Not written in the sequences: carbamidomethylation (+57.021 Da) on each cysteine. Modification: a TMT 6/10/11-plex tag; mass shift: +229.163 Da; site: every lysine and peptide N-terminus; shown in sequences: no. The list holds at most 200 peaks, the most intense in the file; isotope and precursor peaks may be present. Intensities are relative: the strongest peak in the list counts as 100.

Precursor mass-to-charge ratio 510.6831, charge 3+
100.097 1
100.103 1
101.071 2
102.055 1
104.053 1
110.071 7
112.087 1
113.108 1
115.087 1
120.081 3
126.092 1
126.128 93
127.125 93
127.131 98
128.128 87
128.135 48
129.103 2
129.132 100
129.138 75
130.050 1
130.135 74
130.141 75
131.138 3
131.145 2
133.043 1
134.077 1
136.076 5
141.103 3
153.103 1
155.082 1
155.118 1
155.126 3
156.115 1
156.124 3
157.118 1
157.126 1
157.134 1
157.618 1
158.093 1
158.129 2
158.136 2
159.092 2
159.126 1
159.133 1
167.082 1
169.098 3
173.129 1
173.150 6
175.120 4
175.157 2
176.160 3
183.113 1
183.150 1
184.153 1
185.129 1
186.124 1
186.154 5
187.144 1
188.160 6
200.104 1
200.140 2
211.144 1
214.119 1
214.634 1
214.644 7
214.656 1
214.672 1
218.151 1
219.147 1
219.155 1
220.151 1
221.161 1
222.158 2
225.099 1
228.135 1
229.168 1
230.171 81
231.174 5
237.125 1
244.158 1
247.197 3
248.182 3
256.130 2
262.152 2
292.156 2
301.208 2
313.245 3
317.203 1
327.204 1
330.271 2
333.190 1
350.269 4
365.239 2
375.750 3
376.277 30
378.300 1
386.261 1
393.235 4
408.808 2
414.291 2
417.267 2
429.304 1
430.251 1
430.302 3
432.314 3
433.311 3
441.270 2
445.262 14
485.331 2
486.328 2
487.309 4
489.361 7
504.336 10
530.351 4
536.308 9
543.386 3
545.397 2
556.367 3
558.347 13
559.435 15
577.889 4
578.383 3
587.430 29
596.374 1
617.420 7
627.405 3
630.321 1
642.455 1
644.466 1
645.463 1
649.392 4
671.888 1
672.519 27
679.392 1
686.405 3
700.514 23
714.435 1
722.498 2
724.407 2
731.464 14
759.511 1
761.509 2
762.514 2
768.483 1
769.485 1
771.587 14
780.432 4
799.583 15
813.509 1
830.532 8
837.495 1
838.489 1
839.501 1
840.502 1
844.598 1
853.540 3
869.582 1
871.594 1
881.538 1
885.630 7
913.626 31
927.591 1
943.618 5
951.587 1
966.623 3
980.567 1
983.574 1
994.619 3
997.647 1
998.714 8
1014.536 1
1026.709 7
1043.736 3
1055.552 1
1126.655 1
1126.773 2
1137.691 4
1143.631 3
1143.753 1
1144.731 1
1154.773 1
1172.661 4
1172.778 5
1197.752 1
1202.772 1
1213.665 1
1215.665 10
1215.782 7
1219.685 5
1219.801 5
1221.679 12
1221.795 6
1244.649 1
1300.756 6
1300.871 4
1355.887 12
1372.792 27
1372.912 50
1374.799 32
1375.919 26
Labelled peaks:
y1: 376.277
y2: 504.336
y3: 617.420
y4: 731.464
y5: 830.532
y6: 943.618
b1: 587.430
b2: 700.514
b3: 799.583
b4: 913.626
b5: 1026.709
b6: 1154.773
b6²⁺: 577.889
y2-H2O: 486.328
y2-NH3: 487.309
y2-NH3²⁺: 244.158
y4-NH3: 714.435
y5-NH3: 813.509
a1: 559.435
a2: 672.519
a3: 771.587
a4: 885.630
a5: 998.714
a6: 1126.773
int(IVN): 327.204
imm Q: 101.071
whole tag: 230.171
tag reporter: 126.128
tag reporter: 127.125
tag reporter: 127.131
tag reporter: 128.128
tag reporter: 128.135
tag reporter: 129.132
tag reporter: 129.138
tag reporter: 130.135
tag reporter: 130.141
tag reporter: 131.138
tag reporter: 131.145
whole tag iso1: 231.174
Top candidate: KIVNLQK
Chance of being right: 90%
Next best: KLVNIQK 5%
Leucine and isoleucine cannot be told apart here.
Precursor error: +0.1 ppm; Share of listed intensity explained: 69%; Bonds covered: 6 of 6; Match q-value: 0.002

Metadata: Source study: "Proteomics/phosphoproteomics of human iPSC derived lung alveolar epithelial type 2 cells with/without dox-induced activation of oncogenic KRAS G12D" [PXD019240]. The sample analysed here came from Homo sapiens. Recorded for this sample: strain: iPSC line with NKX2-1 GFP and SFTPC tdTomato reporters; material: iPSC-derived alveolar epithelial type 2 cells; genotype: doxycycline-inducible KRAS G12D in AAVS1; extract: whole proteome; tmt mix: doxycycline vs vehicle. The peptides come from proteins digested with trypsin. The peptides were measured on Q Exactive HF-X. Where isotope peaks gave a fragment's charge, it was converted to its singly charged m/z.